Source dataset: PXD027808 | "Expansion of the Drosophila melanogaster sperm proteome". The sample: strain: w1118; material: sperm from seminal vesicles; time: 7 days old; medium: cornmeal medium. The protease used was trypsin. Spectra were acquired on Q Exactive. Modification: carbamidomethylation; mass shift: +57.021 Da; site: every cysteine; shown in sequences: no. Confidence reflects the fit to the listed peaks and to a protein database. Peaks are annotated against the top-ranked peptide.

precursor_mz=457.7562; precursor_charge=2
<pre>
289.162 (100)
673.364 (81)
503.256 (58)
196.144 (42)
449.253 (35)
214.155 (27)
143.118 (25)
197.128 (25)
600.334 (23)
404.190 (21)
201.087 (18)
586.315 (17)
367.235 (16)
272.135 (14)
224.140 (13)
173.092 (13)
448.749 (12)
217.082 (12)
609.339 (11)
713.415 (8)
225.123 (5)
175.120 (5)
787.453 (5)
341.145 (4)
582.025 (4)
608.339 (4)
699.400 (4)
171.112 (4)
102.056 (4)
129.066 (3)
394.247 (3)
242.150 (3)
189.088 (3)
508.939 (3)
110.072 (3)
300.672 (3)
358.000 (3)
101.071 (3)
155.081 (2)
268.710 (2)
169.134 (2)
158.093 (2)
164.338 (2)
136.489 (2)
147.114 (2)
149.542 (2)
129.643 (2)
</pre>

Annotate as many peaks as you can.
y1 at 175.120, y2 at 289.162, y3 at 404.190, y4 at 503.256, y6 at 673.364, b2 at 242.150, y1-NH3 at 158.093, y2-NH3 at 272.135, b2-H2O at 224.140, b2-NH3 at 225.123, b4-H2O at 394.247, b6-H2O at 608.339, a1 at 101.071, a2 at 214.155, precursor-H2O^2 at 448.749, LG-CO internal at 143.118, LG internal at 171.112

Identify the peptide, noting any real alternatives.
QLGIVDNR (firm)